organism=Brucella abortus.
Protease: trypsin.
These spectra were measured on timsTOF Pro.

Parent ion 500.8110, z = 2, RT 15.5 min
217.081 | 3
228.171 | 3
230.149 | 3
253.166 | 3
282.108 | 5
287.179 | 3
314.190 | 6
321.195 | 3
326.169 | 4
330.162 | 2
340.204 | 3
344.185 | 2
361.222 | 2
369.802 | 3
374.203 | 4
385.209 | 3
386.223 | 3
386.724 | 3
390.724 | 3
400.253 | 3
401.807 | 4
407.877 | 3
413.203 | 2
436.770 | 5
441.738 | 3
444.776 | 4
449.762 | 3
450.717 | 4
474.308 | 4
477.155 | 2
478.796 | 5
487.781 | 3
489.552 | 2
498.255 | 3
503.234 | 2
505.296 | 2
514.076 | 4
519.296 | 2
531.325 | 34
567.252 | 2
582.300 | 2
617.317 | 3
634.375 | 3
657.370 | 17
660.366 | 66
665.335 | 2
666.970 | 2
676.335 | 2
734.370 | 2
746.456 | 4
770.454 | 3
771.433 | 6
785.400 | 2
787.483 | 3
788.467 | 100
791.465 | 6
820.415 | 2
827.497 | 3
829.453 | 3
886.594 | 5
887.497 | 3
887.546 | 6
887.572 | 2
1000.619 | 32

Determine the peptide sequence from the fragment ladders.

The precursor has m/z 500.8110 and charge 2+, which gives a neutral mass of 999.607 Da.

y series, reading in from the C-terminus, initial value water plus a proton (19.018):
y ion 361.222: +342.204 = unidentified residues
y ion 474.308: +113.086 = L/I
y ion 531.325: +57.017 = G
y ion 660.366: +129.041 = E
y ion 788.467: +128.101 = K
y ion 887.546: +99.079 = V
Last y -> MH+ (whole peptide): 113.07 = L/I

From these steps alone: LVKEGL{342.204}. L stands for leucine or isoleucine, which have the same mass.

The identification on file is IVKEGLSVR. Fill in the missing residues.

The gap of 342.204 is SVR, calculated 342.202.
Its calculated mass is 999.608 Da, and the precursor gives 999.607.

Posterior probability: 99%
Fragment matches: 361.222 (y3 +SVR), 474.308 (y4 +L), 531.325 (y5 +G), 660.366 (y6 +E), 788.467 (y7 +K), 887.546 (y8 +V), 770.454 (y7-H2O), 771.433 (y7-NH3), 386.223 (y7-NH3++), 1000.619 (precursor), 228.171 (internal VK)